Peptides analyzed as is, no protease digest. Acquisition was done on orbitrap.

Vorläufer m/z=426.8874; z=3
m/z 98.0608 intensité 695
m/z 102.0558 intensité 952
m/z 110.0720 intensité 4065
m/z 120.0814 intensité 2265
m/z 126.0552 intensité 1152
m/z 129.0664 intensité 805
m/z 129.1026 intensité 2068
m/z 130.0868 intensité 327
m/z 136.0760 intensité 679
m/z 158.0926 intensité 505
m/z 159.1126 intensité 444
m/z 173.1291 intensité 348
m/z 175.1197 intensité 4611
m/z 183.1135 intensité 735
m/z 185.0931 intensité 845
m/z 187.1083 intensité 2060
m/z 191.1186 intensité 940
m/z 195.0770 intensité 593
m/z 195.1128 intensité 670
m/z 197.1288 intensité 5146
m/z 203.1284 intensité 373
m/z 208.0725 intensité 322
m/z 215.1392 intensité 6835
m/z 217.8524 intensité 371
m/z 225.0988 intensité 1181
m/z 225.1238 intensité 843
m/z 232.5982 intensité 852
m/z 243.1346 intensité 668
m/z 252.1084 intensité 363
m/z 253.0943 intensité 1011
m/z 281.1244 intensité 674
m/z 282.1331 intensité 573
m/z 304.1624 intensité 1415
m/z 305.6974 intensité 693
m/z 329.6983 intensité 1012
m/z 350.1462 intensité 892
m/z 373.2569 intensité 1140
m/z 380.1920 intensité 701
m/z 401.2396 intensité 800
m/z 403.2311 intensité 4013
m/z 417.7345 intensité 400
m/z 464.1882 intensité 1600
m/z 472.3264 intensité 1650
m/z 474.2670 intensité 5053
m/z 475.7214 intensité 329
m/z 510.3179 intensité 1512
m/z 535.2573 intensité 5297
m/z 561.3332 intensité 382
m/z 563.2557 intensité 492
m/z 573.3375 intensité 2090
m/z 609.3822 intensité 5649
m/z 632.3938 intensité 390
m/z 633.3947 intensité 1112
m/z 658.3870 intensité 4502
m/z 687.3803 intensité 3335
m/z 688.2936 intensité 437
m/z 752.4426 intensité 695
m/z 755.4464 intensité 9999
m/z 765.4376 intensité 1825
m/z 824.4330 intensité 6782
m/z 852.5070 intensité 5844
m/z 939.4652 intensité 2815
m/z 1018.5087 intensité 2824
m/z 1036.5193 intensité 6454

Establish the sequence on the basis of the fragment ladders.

The precursor is at m/z 426.8874, its charge is 3+, and its neutral mass is 1277.640 Da.

We read the y series from the C-terminus, starting from water plus a proton (19.018):
y1 175.1197: +156.1019 = R
y2 304.1624: +129.0427 = E
y3 403.2311: +99.0687 = V
y4 474.2670: +71.0359 = A
y5 573.3375: +99.0705 = V
y6 687.3803: +114.0428 = N
y7 824.4330: +137.0527 = H
y8 939.4652: +115.0322 = D
y9 1036.5193: +97.0541 = P
Last y ion to whole peptide (MH+): 242.13 = perhaps E + L/I, or K + N (order unknown)

That gives [242.13]PDHNVAVER; these steps do not settle the rest.

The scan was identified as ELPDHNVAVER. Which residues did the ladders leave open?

EL weighs 242.127, for the gap of 242.13.
Total: 1277.636 Da calculated, 1277.640 Da from the precursor.

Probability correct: 0.99
Fragment matches:
y1 +R 175.1197
y2 +E 304.1624
y3 +V 403.2311
y4 +A 474.2670
y5 +V 573.3375
y6 +N 687.3803
y7 +H 824.4330
y8 +D 939.4652
y9 +P 1036.5193
b2 +EL 243.1346
y1-17 158.0926
y9-18 1018.5087
b2-18 225.1238
a1 102.0558
a2 215.1392
internal DH-28 225.0988
internal HN 252.1084
internal DH 253.0943
internal PDH 350.1462
internal PDHN 464.1882
internal PDHNV 563.2557
imm H 110.0720